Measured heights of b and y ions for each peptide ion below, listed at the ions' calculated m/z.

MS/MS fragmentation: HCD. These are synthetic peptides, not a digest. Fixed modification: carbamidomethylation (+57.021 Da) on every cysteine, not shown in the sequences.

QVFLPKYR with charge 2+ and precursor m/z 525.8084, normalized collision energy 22
175.119 -> I=6 (y1)
228.134 -> I=50 (b2)
282.169 -> I=2 (y4^2+)
338.182 -> I=3 (y2)
338.711 -> I=3 (y5^2+)
375.203 -> I=19 (b3)
412.245 -> I=19 (y6^2+)
461.779 -> I=8 (y7^2+)
488.287 -> I=13 (b4)
563.330 -> I=90 (y4)
676.414 -> I=21 (y5)
823.482 -> I=100 (y6)
922.551 -> I=2 (y7)

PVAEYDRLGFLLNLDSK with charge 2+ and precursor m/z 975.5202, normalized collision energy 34
147.113 -> I=21 (y1)
197.128 -> I=43 (b2)
234.145 -> I=100 (y2)
268.166 -> I=25 (b3)
349.172 -> I=46 (y3)
397.208 -> I=14 (b4)
462.256 -> I=24 (y4)
472.745 -> I=1 (b8^2+)
501.256 -> I=6 (b9^2+)
560.271 -> I=5 (b5)
574.790 -> I=18 (b10^2+)
576.299 -> I=30 (y5)
631.332 -> I=21 (b11^2+)
638.375 -> I=3 (y11^2+)
675.298 -> I=6 (b6)
687.874 -> I=6 (b12^2+)
689.383 -> I=17 (y6)
744.896 -> I=8 (b13^2+)
777.420 -> I=3 (y13^2+)
801.438 -> I=3 (b14^2+)
802.467 -> I=7 (y7)
831.400 -> I=15 (b7)
841.941 -> I=2 (y14^2+)
858.951 -> I=4 (b15^2+)
877.460 -> I=11 (y15^2+)
902.467 -> I=1 (b16^2+)
926.994 -> I=5 (y16^2+)
944.484 -> I=8 (b8)
949.535 -> I=3 (y8)
1001.505 -> I=10 (b9)
1006.557 -> I=6 (y9)
1119.641 -> I=3 (y10)
1148.573 -> I=23 (b10)
1261.658 -> I=24 (b11)
1275.742 -> I=10 (y11)
1374.742 -> I=24 (b12)
1390.769 -> I=4 (y12)
1488.785 -> I=20 (b13)
1553.832 -> I=6 (y13)
1601.869 -> I=5 (b14)
1682.875 -> I=4 (y14)
1716.896 -> I=27 (b15)
1753.912 -> I=9 (y15)
1803.928 -> I=2 (b16)
1852.980 -> I=2 (y16)

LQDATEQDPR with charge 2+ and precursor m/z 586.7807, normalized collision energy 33
175.119 -> I=4 (y1)
242.150 -> I=17 (b2)
272.172 -> I=100 (y2)
357.177 -> I=10 (b3)
387.199 -> I=1 (y3)
428.214 -> I=2 (b4)
515.257 -> I=5 (y4)
529.262 -> I=1 (b5)
530.239 -> I=1 (y9^2+)
644.300 -> I=6 (y5)
745.348 -> I=14 (y6)
816.385 -> I=14 (y7)
901.390 -> I=1 (b8)
931.412 -> I=53 (y8)
1059.470 -> I=2 (y9)

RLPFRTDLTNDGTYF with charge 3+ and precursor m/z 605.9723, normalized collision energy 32
166.086 -> I=84 (y1)
270.192 -> I=5 (b2)
329.150 -> I=42 (y2)
335.711 -> I=2 (b5^2+)
386.235 -> I=1 (b6^2+)
443.748 -> I=37 (b7^2+)
500.290 -> I=10 (b8^2+)
514.314 -> I=1 (b4)
550.814 -> I=9 (b9^2+)
607.836 -> I=19 (b10^2+)
665.349 -> I=70 (b11^2+)
670.415 -> I=1 (b5)
693.860 -> I=43 (b12^2+)
744.384 -> I=100 (b13^2+)
825.915 -> I=31 (b14^2+)
886.489 -> I=2 (b7)

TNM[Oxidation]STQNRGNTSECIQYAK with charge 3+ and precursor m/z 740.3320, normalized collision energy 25
147.113 -> I=13 (y1)
216.098 -> I=35 (b2)
363.133 -> I=19 (b3)
770.862 -> I=23 (y13^2+)
782.387 -> I=10 (y6)
834.892 -> I=27 (y14^2+)
885.415 -> I=35 (y15^2+)
911.429 -> I=19 (y7)
928.931 -> I=100 (y16^2+)
998.461 -> I=25 (y8)
1002.449 -> I=70 (y17^2+)

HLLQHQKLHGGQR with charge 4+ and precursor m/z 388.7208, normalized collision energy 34
175.119 -> I=23 (y1)
251.150 -> I=47 (b2)
277.643 -> I=33 (y5^2+)
303.178 -> I=9 (y2)
315.180 -> I=9 (b5^2+)
334.185 -> I=7 (y6^2+)
354.197 -> I=13 (y9^3+)
360.199 -> I=19 (y3)
364.234 -> I=16 (b3)
379.209 -> I=11 (b6^2+)
398.228 -> I=11 (b10^3+)
398.233 -> I=11 (y7^2+)
417.220 -> I=100 (y4)
434.578 -> I=7 (y11^3+)
492.293 -> I=20 (b4)
530.792 -> I=14 (y9^2+)
554.279 -> I=38 (y5)
667.363 -> I=20 (y6)
795.458 -> I=11 (y7)

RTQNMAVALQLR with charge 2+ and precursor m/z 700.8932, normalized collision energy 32
175.119 -> I=100 (y1)
258.156 -> I=5 (b2)
288.203 -> I=8 (y2)
351.671 -> I=7 (b6^2+)
401.205 -> I=18 (b7^2+)
436.724 -> I=25 (b8^2+)
493.266 -> I=8 (b9^2+)
500.258 -> I=7 (b4)
529.346 -> I=6 (y4)
557.295 -> I=5 (b10^2+)
600.383 -> I=8 (y5)
699.451 -> I=13 (y6)
702.335 -> I=31 (b6)
770.488 -> I=20 (y7)
801.404 -> I=56 (b7)
872.441 -> I=67 (b8)
901.529 -> I=22 (y8)
985.525 -> I=56 (b9)
1015.572 -> I=20 (y9)
1113.583 -> I=58 (b10)
1143.630 -> I=17 (y10)
1226.667 -> I=42 (b11)
1244.678 -> I=40 (y11)

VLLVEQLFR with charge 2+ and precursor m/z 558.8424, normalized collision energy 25
175.119 -> I=5 (y1)
213.160 -> I=100 (b2)
282.169 -> I=1 (y4^2+)
322.187 -> I=13 (y2)
326.244 -> I=41 (b3)
346.690 -> I=1 (y5^2+)
396.224 -> I=2 (y6^2+)
425.312 -> I=8 (b4)
435.271 -> I=6 (y3)
452.766 -> I=26 (y7^2+)
509.308 -> I=8 (y8^2+)
554.355 -> I=2 (b5)
563.330 -> I=13 (y4)
682.413 -> I=2 (b6)
692.373 -> I=51 (y5)
791.441 -> I=50 (y6)
795.497 -> I=2 (b7)
904.525 -> I=72 (y7)
942.566 -> I=1 (b8)
1017.609 -> I=5 (y8)

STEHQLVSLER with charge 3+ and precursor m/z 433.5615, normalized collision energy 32
175.119 -> I=19 (y1)
189.087 -> I=5 (b2)
209.126 -> I=1 (y3^2+)
252.642 -> I=1 (y4^2+)
292.127 -> I=2 (b5^2+)
304.162 -> I=13 (y2)
348.669 -> I=1 (b6^2+)
417.246 -> I=13 (y3)
441.719 -> I=1 (b8^2+)
455.188 -> I=6 (b4)
491.277 -> I=6 (y8^2+)
504.278 -> I=100 (y4)
555.799 -> I=1 (y9^2+)
583.247 -> I=26 (b5)
603.346 -> I=25 (y5)
606.323 -> I=1 (y10^2+)
696.331 -> I=20 (b6)
716.430 -> I=10 (y6)
795.400 -> I=1 (b7)
844.489 -> I=11 (y7)
981.548 -> I=1 (y8)

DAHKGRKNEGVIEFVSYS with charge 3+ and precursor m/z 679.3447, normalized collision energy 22
106.050 -> I=8 (y1)
269.113 -> I=42 (y2)
324.130 -> I=2 (b3)
356.145 -> I=17 (y3)
452.225 -> I=1 (b4)
455.214 -> I=2 (y4)
596.813 -> I=4 (b11^2+)
602.282 -> I=1 (y5)
653.355 -> I=7 (b12^2+)
717.876 -> I=17 (b13^2+)
791.410 -> I=36 (b14^2+)
792.904 -> I=2 (y14^2+)
840.944 -> I=88 (b15^2+)
884.460 -> I=100 (b16^2+)
965.992 -> I=13 (b17^2+)